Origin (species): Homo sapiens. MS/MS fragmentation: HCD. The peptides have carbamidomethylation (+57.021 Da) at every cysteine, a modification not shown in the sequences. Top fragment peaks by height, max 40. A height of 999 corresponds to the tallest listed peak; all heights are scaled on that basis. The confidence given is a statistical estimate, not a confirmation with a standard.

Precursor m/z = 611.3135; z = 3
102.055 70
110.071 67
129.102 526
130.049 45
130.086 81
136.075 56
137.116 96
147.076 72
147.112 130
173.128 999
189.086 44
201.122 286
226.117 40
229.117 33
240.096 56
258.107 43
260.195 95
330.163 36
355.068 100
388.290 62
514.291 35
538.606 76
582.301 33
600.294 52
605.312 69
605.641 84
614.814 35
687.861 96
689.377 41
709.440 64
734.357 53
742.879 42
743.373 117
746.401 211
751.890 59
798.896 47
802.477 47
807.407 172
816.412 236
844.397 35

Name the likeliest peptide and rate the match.
SIEQKEENKGGEDKLK, probability 0.99

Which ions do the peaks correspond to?
y1 = 147.11, y2 = 260.20, y3 = 388.29, y6 = 689.38, y7 = 746.40, y12^2 = 687.86, y13^2 = 751.89, y14^2 = 816.41, y15^3 = 582.30, b2 = 201.12, b3 = 330.16, b7 = 844.40, y1-H2O = 129.10, y1-NH3 = 130.09, y11-H2O^2 = 614.81, y13-H2O^2 = 742.88, y13-NH3^2 = 743.37, y14-H2O^2 = 807.41, a2 = 173.13, prec-H2O^3 = 605.31, prec-NH3^3 = 605.64, internal EQ-H2O = 240.10, internal EQ = 258.11, imm E = 102.06